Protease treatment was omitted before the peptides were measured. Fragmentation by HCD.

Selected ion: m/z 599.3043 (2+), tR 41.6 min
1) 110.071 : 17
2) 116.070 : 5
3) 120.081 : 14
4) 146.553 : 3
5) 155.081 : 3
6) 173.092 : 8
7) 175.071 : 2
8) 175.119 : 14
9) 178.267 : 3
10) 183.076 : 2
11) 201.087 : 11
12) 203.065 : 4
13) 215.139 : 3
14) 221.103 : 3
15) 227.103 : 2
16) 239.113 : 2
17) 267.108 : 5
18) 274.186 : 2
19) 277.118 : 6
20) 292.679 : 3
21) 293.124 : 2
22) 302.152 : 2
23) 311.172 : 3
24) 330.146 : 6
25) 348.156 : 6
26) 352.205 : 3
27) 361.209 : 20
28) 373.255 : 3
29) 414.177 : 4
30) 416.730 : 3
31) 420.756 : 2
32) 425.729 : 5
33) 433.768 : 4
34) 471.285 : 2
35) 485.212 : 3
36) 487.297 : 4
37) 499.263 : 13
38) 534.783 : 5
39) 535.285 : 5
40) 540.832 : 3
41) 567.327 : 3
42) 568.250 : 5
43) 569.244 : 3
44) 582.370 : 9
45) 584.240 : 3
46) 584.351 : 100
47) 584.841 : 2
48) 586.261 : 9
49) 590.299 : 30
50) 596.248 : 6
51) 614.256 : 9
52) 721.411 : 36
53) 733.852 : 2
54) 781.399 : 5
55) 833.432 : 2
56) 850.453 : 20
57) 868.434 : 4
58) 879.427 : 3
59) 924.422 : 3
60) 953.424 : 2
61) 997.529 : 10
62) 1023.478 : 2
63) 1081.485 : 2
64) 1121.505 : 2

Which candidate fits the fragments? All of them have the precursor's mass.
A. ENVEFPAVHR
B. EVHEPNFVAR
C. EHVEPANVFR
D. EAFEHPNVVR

EAFEHPNVVR, candidate D. Matches among the b and y ions: 3 for A, 4 for B, 5 for C and 17 for D.

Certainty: near certain
Assigned peaks:
110.071 → imm. H
120.081 → imm. F
173.092 → a2
175.119 → y1
183.076 → b2-H2O
201.087 → b2
239.113 → int(EH-CO)
267.108 → int(EH)
274.186 → y2
277.118 → int(FE)
292.679 → y5^2
311.172 → int(PNV)
330.146 → b3-H2O
348.156 → b3
361.209 → y6^2
373.255 → y3
414.177 → int(FEH)
425.729 → y7^2
485.212 → int(AFEH)
487.297 → y4
499.263 → y8^2
534.783 → y9^2
535.285 → y9^2 13C
567.327 → y5-NH3
584.351 → y5
586.261 → a5
590.299 → prec-H2O^2
596.248 → b5-H2O
614.256 → b5
721.411 → y6
833.432 → y7-NH3
850.453 → y7
924.422 → b8
997.529 → y8